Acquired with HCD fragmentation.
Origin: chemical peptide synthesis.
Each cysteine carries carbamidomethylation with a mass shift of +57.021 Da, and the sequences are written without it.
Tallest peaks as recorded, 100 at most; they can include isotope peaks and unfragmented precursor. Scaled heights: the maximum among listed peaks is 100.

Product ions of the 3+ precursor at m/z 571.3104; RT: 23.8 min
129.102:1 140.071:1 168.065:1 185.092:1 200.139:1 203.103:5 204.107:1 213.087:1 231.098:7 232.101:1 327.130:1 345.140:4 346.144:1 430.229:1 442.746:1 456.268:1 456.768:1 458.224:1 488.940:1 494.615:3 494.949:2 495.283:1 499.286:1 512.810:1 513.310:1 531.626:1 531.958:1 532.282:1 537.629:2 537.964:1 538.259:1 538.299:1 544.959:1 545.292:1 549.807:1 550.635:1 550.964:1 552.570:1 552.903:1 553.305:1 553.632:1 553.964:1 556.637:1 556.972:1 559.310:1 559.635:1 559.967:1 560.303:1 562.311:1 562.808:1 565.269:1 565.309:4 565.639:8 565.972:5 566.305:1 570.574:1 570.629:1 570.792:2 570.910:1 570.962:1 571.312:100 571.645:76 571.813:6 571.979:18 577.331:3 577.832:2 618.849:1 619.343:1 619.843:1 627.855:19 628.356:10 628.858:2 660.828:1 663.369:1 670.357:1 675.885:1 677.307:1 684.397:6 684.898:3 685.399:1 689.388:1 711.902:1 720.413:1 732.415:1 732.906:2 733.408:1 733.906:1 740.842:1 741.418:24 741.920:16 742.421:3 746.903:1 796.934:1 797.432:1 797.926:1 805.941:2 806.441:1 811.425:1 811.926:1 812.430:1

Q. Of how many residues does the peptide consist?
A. It has 14 residues.

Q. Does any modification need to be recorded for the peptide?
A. No reportable modification.

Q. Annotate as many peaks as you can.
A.
m/z 456.27: y7^2
m/z 512.81: y8^2
m/z 577.33: y9^2
m/z 627.86: y10^2
m/z 684.40: y11^2
m/z 741.42: y12^2
m/z 494.62: y12^3
m/z 805.94: y13^2
m/z 537.63: y13^3
m/z 231.10: b2
m/z 345.14: b3
m/z 458.22: b4
m/z 618.85: y10-H2O^2
m/z 619.34: y10-NH3^2
m/z 675.89: y11-NH3^2
m/z 732.42: y12-H2O^2
m/z 732.91: y12-NH3^2
m/z 796.93: y13-H2O^2
m/z 797.43: y13-NH3^2
m/z 213.09: b2-H2O
m/z 327.13: b3-H2O
m/z 203.10: a2
m/z 430.23: a4
m/z 565.31: prec-H2O^3
m/z 565.64: prec-NH3^3
m/z 571.31: prec^3
m/z 204.11: a2+i
m/z 232.10: b2+i
m/z 346.14: b3+i
m/z 456.77: y7^2+i
m/z 494.95: y12^3+i
m/z 495.28: y12^3+2i
m/z 513.31: y8^2+i
m/z 537.96: y13^3+i
m/z 538.30: y13^3+2i
m/z 565.97: prec-NH3^3+i
m/z 566.31: prec-NH3^3+2i
m/z 571.65: prec^3+i
m/z 571.98: prec^3+2i
m/z 577.83: y9^2+i
m/z 619.84: y10-NH3^2+i
m/z 628.36: y10^2+i
m/z 628.86: y10^2+2i
m/z 684.90: y11^2+i
m/z 685.40: y11^2+2i
m/z 733.41: y12-NH3^2+i
m/z 733.91: y12-NH3^2+2i
m/z 741.92: y12^2+i
m/z 742.42: y12^2+2i
m/z 806.44: y13^2+i

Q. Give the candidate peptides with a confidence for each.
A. TENITEIAQQRRPR [0.99]